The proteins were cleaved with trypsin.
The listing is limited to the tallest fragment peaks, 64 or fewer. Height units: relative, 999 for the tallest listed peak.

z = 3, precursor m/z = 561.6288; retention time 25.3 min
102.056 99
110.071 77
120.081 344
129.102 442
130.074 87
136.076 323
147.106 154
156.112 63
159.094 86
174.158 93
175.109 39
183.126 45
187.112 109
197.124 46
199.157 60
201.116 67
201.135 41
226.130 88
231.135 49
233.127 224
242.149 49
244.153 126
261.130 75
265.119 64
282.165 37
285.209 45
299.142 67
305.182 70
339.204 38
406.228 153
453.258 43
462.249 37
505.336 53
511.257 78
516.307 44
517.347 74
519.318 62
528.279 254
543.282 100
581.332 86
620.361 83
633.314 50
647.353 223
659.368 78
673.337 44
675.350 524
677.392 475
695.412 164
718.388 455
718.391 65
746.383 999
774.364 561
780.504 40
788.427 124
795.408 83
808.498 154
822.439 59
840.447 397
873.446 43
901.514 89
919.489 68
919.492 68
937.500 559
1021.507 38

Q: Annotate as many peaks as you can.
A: 102.056 is immonium E, 120.081 is immonium F, 129.102 is y1-18, 136.076 is immonium Y, 305.182 is y3, 406.228 is y4, 511.257 is b4-17, 519.318 is y5, 528.279 is b4, 620.361 is y6, 647.353 is a5, 659.368 is y7-18, 675.350 is b5, 718.388 is a6, 746.383 is b6, 822.439 is y8-18, 840.447 is y8, 919.489 is y9-18, 937.500 is y9

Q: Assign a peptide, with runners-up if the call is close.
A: LREEFAPYGTITSAK - 99%

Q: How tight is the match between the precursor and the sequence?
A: With a calculated m/z of 561.6298, the error comes to -1.8 ppm.

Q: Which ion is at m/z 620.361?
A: The peak at m/z 620.361 comes from y6, that is, the last 6 residues (TITSAK), charge 1+.

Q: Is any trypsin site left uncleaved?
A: 1, on the C-terminal side of R2.